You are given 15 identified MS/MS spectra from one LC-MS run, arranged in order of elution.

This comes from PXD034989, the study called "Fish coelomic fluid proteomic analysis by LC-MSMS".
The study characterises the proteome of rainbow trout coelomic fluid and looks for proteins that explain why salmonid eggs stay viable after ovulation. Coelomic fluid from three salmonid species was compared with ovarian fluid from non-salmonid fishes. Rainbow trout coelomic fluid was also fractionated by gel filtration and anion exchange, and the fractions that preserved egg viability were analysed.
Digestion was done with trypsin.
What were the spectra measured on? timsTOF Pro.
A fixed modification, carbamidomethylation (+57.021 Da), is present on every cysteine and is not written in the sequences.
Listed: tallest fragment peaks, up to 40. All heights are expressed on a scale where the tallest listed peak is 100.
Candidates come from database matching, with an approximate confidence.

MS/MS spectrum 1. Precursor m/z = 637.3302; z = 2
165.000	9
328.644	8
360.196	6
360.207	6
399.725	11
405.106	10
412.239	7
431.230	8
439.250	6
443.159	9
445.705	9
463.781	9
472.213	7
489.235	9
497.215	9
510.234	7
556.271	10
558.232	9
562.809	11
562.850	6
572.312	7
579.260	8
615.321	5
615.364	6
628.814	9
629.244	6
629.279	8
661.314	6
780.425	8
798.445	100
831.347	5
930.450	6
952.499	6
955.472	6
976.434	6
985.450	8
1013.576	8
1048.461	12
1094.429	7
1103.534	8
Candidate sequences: {"MESKPVLEGQR": "near certain"}
Formula: C53H92N16O18S | Theoretical neutral mass: 1272.6496 Da | Precursor error: -3.0 ppm | Observed mass: 1272.646 Da
What each peak is:
- y(3), 360.196
- y(7)(2+), 399.725
- internal PVLE, 439.250
- y(8)(2+), 463.781
- y(4)-NH3, 472.213
- y(4), 489.235
- y(10)-H2O(2+), 562.809
- precursor-NH3(2+), 628.814
- y(7)-H2O, 780.425
- y(7), 798.445
- y(9), 1013.576

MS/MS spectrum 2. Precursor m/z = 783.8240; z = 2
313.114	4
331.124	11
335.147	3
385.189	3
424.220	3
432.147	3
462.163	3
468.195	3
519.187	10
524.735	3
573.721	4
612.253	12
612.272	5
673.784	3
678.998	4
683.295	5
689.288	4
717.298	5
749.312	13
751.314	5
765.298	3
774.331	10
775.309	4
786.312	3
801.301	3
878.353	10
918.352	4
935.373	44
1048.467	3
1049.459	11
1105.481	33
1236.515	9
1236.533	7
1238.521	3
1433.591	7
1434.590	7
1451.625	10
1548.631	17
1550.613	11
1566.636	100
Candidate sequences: {"DSQMGIGEHNYCR": "near certain"}
Formula: C62H95N21O23S2 | Theoretical neutral mass: 1565.6351 Da | Precursor error: -1.1 ppm | Observed mass: 1565.633 Da
What each peak is:
- b(3)-H2O, 313.114
- b(3), 331.124
- y(2), 335.147
- b(4), 462.163
- y(7)(2+), 468.195
- b(5), 519.187
- y(8)(2+), 524.735
- y(4), 612.253
- y(11)-H2O(2+), 673.784
- b(7), 689.288
- y(12)-H2O(2+), 717.298
- y(5), 749.312
- precursor-NH3(2+), 775.309
- b(8)-NH3, 801.301
- y(6), 878.353
- y(7)-NH3, 918.352
- y(7), 935.373
- y(8), 1048.467
- y(9), 1105.481
- y(10), 1236.533
- y(12)-H2O, 1433.591
- y(12)-NH3, 1434.590
- y(12), 1451.625
- precursor, 1566.636

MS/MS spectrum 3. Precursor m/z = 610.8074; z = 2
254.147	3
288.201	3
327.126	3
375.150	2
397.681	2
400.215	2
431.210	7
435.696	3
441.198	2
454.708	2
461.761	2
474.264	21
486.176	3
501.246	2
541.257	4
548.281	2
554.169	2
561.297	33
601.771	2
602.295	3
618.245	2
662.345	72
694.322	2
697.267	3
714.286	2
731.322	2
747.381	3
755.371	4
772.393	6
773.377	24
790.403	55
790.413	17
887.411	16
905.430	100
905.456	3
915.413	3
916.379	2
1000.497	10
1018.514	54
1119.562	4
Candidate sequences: {"TTLDQTSGELR": "near certain"}
Formula: C49H85N15O21 | Theoretical neutral mass: 1219.6044 Da | Precursor error: -3.4 ppm | Observed mass: 1219.600 Da
What each peak is:
- y(2), 288.201
- internal TSGE, 375.150
- y(3)-NH3, 400.215
- b(4), 431.210
- y(4), 474.264
- y(9)-NH3(2+), 501.246
- b(5)-H2O, 541.257
- y(5), 561.297
- precursor-NH3(2+), 602.295
- y(6), 662.345
- y(7)-H2O, 772.393
- y(7)-NH3, 773.377
- y(7), 790.403
- y(8)-H2O, 887.411
- y(8), 905.430
- b(9)-NH3, 916.379
- y(9)-H2O, 1000.497
- y(9), 1018.514
- y(10), 1119.562

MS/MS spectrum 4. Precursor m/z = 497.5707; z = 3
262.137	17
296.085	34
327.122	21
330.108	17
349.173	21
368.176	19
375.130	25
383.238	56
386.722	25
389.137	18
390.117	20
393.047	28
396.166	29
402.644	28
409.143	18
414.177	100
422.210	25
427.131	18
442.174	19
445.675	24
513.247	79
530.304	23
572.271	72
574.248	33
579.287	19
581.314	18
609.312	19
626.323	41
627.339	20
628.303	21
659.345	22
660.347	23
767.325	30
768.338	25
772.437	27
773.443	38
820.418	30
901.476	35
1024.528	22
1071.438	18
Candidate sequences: {"MDQSQEIEFHVK": "near certain"}
Formula: C64H99N17O22S | Theoretical neutral mass: 1489.6871 Da | Precursor error: +2.1 ppm | Observed mass: 1489.690 Da
What each peak is:
- b(3), 375.130
- y(3), 383.238
- y(6)(2+), 386.722
- y(4), 530.304
- y(5), 659.345
- y(6), 772.437
- y(7), 901.476

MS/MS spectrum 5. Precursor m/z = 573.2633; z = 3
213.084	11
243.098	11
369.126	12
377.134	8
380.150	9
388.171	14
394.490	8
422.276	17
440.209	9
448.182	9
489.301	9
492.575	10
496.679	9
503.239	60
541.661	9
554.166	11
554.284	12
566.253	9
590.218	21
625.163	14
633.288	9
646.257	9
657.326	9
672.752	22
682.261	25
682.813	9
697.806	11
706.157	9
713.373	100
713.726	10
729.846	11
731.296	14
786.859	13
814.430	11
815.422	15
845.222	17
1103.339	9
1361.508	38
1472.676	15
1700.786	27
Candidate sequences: {"CKDGEWQTPLPACR": "very likely"}
Formula: C72H112N22O23S2 | Theoretical neutral mass: 1716.7712 Da | Precursor error: -1.8 ppm | Observed mass: 1716.768 Da
What each peak is:
- y(4), 503.239
- b(5), 590.218
- y(6), 713.373
- y(7), 814.430

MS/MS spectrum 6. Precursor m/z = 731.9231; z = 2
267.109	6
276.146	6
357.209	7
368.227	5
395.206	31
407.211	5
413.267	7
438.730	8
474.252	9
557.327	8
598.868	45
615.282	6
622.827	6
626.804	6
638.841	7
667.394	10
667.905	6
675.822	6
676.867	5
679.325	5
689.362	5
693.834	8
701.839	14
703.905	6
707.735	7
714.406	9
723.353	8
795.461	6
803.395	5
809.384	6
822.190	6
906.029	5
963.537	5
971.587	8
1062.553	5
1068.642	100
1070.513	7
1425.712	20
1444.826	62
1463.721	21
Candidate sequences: {"EHKPADLVTVVVR": "very likely"}
Formula: C65H111N19O19 | Theoretical neutral mass: 1461.8304 Da | Precursor error: +0.9 ppm | Observed mass: 1461.832 Da
What each peak is:
- b(2), 267.109
- b(3), 395.206
- b(4)-H2O, 474.252
- y(11)(2+), 598.868
- y(12)(2+), 667.394
- y(9), 971.587
- y(10), 1068.642

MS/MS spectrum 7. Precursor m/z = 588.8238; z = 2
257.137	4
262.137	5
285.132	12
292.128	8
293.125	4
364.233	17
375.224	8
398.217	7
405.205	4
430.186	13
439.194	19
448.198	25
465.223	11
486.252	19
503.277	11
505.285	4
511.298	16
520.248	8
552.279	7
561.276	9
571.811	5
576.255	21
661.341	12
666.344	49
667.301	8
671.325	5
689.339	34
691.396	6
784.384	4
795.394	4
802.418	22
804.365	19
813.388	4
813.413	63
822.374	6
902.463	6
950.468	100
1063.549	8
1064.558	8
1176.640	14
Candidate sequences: {"LIHFYQLDK": "near certain"}
Formula: C57H85N13O14 | Theoretical neutral mass: 1175.6339 Da | Precursor error: -0.7 ppm | Observed mass: 1175.633 Da
What each peak is:
- internal HF-CO, 257.137
- y(2), 262.137
- internal HF, 285.132
- internal YQ, 292.128
- b(3), 364.233
- y(3), 375.224
- internal IHF, 398.217
- internal FYQ, 439.194
- internal HFY, 448.198
- y(4)-NH3, 486.252
- y(4), 503.277
- b(4), 511.298
- internal FYQL, 552.279
- internal IHFY, 561.276
- internal HFYQ, 576.255
- y(5), 666.344
- y(6)-H2O, 795.394
- b(6), 802.418
- y(6), 813.413
- y(7), 950.468
- y(8), 1063.549
- y(8) isotope, 1064.558
- precursor, 1176.640

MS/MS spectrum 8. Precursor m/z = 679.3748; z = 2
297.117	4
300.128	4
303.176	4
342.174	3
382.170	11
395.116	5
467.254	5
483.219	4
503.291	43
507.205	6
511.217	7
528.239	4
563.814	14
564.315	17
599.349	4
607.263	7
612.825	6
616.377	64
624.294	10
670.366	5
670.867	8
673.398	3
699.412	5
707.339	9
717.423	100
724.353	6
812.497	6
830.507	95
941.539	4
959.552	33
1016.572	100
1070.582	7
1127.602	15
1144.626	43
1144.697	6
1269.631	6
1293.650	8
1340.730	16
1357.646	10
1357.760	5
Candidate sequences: {"VNQGELTLSLQR": "near certain"}
Formula: C57H100N18O20 | Theoretical neutral mass: 1356.7361 Da | Precursor error: -0.8 ppm | Observed mass: 1356.735 Da
What each peak is:
- internal NQG, 300.128
- y(2), 303.176
- b(3), 342.174
- b(4)-NH3, 382.170
- y(4), 503.291
- b(5)-NH3, 511.217
- b(5), 528.239
- y(10)-H2O(2+), 563.814
- y(10)-H2O(2+) isotope, 564.315
- y(5)-NH3, 599.349
- y(5), 616.377
- b(6)-NH3, 624.294
- precursor-H2O(2+), 670.366
- precursor-NH3(2+), 670.867
- y(6)-H2O, 699.412
- y(6), 717.423
- b(7)-H2O, 724.353
- y(7)-H2O, 812.497
- y(7), 830.507
- y(8)-H2O, 941.539
- y(8), 959.552
- y(9), 1016.572
- y(10)-NH3, 1127.602
- y(10), 1144.626

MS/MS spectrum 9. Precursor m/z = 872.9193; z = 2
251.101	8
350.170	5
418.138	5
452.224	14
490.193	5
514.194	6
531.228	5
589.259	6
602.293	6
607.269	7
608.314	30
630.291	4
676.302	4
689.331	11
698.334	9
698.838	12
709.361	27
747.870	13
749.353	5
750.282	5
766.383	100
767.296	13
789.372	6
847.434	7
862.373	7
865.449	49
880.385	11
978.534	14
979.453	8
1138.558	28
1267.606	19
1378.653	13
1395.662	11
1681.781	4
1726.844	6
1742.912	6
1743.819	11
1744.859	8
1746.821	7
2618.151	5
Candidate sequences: {"SYVQECIVGTGVNYR": "near certain"}
Formula: C75H117N21O25S | Theoretical neutral mass: 1743.8250 Da | Precursor error: -0.6 ppm | Observed mass: 1743.824 Da
What each peak is:
- b(2), 251.101
- b(3), 350.170
- internal QEC, 418.138
- y(3), 452.224
- b(5)-H2O, 589.259
- b(5), 607.269
- y(5), 608.314
- y(12)-H2O(2+), 689.331
- y(12)(2+), 698.334
- y(12)(2+) isotope, 698.838
- y(6), 709.361
- y(13)(2+), 747.870
- y(7)-NH3, 749.353
- y(7), 766.383
- b(6), 767.296
- y(8)-H2O, 847.434
- b(7)-H2O, 862.373
- y(8), 865.449
- b(7), 880.385
- y(9), 978.534
- b(8), 979.453
- y(10), 1138.558
- y(11), 1267.606
- y(12), 1395.662

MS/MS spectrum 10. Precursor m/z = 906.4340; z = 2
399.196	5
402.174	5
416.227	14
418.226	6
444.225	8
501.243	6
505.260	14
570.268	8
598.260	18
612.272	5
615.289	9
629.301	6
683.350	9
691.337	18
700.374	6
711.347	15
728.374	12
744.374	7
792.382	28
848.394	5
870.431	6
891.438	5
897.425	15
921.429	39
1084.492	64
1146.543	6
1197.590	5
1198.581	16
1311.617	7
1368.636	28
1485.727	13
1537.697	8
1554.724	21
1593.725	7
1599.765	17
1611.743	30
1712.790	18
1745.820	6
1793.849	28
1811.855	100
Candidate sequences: {"VTGWGNLYETWSSSPK": "near certain"}
Formula: C83H118N20O26 | Theoretical neutral mass: 1810.8526 Da | Precursor error: +0.5 ppm | Observed mass: 1810.853 Da
What each peak is:
- internal TGWG, 402.174
- a(4), 416.227
- y(4), 418.226
- b(4), 444.225
- b(5), 501.243
- y(5), 505.260
- b(6)-NH3, 598.260
- b(6), 615.289
- y(6), 691.337
- a(7), 700.374
- b(7)-NH3, 711.347
- b(7), 728.374
- y(7), 792.382
- y(15)-NH3(2+), 848.394
- b(8), 891.438
- precursor-H2O(2+), 897.425
- y(8), 921.429
- y(9), 1084.492
- y(10), 1197.590
- y(11), 1311.617
- y(12), 1368.636
- y(13)-NH3, 1537.697
- y(13), 1554.724
- y(14)-H2O, 1593.725
- y(14), 1611.743
- y(15), 1712.790
- precursor, 1811.855

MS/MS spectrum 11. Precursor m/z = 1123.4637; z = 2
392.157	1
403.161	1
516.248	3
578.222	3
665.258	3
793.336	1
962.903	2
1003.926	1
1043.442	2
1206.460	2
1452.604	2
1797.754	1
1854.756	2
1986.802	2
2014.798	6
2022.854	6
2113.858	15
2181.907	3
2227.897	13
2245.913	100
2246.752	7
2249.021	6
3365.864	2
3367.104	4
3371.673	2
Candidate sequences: {"CLEIYDFVHEM[Oxidation]QSEGCVN": "near certain"}
Formula: C94H140N24O34S3 | Theoretical neutral mass: 2244.9126 Da | Precursor error: +0.1 ppm | Observed mass: 2244.913 Da
What each peak is:
- y(3), 392.157
- b(3), 403.161
- b(4), 516.248
- y(5), 578.222
- y(6), 665.258
- y(17)(2+), 1043.442
- y(10), 1206.460
- y(12), 1452.604
- b(14), 1797.754
- b(15), 1854.756
- a(16), 1986.802
- b(16), 2014.798
- b(17), 2113.858
- precursor, 2245.913

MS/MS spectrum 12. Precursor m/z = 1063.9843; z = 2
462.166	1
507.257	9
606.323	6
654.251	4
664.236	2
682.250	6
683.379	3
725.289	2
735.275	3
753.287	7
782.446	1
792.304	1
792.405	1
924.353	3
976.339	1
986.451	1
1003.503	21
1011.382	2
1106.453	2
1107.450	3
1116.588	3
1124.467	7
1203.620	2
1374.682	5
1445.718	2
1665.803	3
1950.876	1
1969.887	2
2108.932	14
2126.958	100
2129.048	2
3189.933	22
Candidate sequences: {"ASGMDGYAGNSLPNWVCLSK": "very likely"}
Formula: C91H139N25O30S2 | Theoretical neutral mass: 2125.9561 Da | Precursor error: -1.0 ppm | Observed mass: 2125.954 Da
What each peak is:
- b(5), 462.166
- y(4), 507.257
- y(5), 606.323
- a(7), 654.251
- b(7)-H2O, 664.236
- b(7), 682.250
- a(8), 725.289
- b(8)-H2O, 735.275
- b(8), 753.287
- b(9)-H2O, 792.304
- y(6), 792.405
- b(10), 924.353
- y(8), 1003.503
- b(11), 1011.382
- b(12)-H2O, 1106.453
- b(12)-NH3, 1107.450
- y(9), 1116.588
- b(12), 1124.467
- y(10), 1203.620
- y(12), 1374.682
- y(13), 1445.718
- y(15), 1665.803
- y(18)-H2O, 1950.876
- precursor, 2126.958

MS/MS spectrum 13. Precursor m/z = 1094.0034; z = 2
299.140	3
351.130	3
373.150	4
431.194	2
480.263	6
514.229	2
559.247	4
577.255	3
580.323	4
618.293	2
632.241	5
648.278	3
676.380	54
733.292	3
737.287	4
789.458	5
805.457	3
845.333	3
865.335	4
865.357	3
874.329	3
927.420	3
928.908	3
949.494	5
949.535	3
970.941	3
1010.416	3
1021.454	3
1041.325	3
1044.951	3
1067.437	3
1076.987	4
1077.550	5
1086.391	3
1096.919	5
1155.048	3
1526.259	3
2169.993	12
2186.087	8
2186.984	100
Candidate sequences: {"VNEFSCGAGSTQCIPVFWK": "very likely"}
Formula: C97H143N25O29S2 | Theoretical neutral mass: 2185.9925 Da | Precursor error: -0.1 ppm | Observed mass: 2185.992 Da
What each peak is:
- y(3), 480.263
- b(5)-H2O, 559.247
- b(5), 577.255
- y(5), 676.380
- b(6), 737.287
- y(6), 789.458
- b(8), 865.357
- y(7), 949.494
- y(8), 1077.550
- precursor, 2186.984

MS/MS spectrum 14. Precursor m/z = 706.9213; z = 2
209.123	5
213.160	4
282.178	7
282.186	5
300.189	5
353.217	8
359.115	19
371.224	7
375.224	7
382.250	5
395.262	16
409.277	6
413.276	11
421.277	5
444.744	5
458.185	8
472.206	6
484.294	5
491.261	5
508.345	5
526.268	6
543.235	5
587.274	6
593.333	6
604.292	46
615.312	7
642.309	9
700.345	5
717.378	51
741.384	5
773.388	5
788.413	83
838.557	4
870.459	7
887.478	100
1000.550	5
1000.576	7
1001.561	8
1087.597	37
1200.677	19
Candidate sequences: {"LVLSIVALNDEVK": "near certain"}
Formula: C64H113N15O20 | Theoretical neutral mass: 1411.8286 Da | Precursor error: -0.4 ppm | Observed mass: 1411.828 Da
What each peak is:
- b(2), 213.160
- internal VLS-H2O, 282.178
- internal VLS, 300.189
- y(3), 375.224
- b(4)-H2O, 395.262
- b(4), 413.276
- internal NDEV, 458.185
- internal LNDE, 472.206
- b(5)-H2O, 508.345
- y(5), 604.292
- y(6)-NH3, 700.345
- y(6), 717.378
- y(7), 788.413
- y(8)-NH3, 870.459
- y(8), 887.478
- y(9), 1000.576
- y(10), 1087.597
- y(11), 1200.677

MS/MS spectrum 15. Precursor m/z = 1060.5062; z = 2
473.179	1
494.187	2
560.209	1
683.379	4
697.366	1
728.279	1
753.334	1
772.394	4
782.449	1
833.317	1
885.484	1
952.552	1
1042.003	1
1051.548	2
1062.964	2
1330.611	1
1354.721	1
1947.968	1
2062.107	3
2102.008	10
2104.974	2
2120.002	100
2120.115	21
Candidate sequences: {"DGHYSWSSTLTLPVDQWK": "very likely"}
Formula: C97H138N24O30 | Theoretical neutral mass: 2119.0011 Da | Precursor error: -1.5 ppm | Observed mass: 2118.998 Da
What each peak is:
- b(4), 473.179
- b(5), 560.209
- b(6)-H2O, 728.279
- y(6), 772.394
- b(7), 833.317
- y(7), 885.484
- b(12)-H2O, 1330.611
- y(16), 1947.968
- precursor, 2120.002